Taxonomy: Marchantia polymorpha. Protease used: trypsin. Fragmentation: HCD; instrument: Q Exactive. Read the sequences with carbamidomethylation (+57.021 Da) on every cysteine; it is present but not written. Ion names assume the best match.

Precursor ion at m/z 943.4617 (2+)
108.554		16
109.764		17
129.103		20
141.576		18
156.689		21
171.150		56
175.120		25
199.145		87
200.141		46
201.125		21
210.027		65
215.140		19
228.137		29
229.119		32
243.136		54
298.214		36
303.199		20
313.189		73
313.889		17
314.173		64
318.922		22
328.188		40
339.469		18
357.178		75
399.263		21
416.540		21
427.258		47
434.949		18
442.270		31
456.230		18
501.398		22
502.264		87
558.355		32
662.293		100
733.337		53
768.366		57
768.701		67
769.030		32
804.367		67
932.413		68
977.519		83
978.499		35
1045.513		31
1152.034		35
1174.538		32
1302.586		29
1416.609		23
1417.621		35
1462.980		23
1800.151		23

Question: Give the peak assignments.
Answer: 662.29 y5, 502.26 y4, 357.18 b3, 313.19 internal LQA, 932.41 y8, 804.37 y7, 243.14 b2, 733.34 y6, 1174.54 y10, 1045.51 y9, 175.12 y1, 215.14 a2

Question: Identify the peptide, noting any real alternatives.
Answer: LENINQELQAACPTER
Conf.: 0.99
Alternatives: none close